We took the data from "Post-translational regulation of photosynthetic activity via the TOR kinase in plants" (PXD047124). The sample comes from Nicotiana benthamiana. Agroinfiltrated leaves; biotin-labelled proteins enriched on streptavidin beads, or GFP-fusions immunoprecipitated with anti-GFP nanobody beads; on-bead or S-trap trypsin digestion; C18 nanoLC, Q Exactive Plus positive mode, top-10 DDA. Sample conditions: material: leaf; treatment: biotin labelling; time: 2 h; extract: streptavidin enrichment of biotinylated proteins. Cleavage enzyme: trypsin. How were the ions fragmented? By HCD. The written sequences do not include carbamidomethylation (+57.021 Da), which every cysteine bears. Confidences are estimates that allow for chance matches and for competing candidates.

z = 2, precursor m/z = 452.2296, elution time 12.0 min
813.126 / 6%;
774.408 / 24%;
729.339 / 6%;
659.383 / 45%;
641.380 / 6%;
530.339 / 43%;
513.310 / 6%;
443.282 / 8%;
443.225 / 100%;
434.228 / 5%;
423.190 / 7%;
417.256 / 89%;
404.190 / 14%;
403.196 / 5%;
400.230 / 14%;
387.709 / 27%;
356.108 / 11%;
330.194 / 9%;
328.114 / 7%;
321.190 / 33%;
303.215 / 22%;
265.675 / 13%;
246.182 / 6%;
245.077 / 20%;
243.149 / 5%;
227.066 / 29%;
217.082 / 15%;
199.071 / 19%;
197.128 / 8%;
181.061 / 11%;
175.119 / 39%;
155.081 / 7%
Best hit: EDELKNR [very likely, 95%]
Theoretical neutral mass: 902.4458 Da | Share of listed intensity explained: 79% | Precursor neutral mass: 902.445 Da | Residues the ladder does not order: K5-N6
Matched peaks:
- 443.225: p-H2O²⁺
- 417.256: y3
- 659.383: y5
- 530.339: y4
- 175.119: y1
- 321.190: y5-H2O²⁺
- 227.066: b2-H2O
- 387.709: y6²⁺
- 774.408: y6
- 245.077: b2
- 217.082: a2
- 400.230: y3-NH3
- 265.675: y4²⁺
- 356.108: b3-H2O
- 330.194: y5²⁺
- 513.310: y4-NH3
- 729.339: b6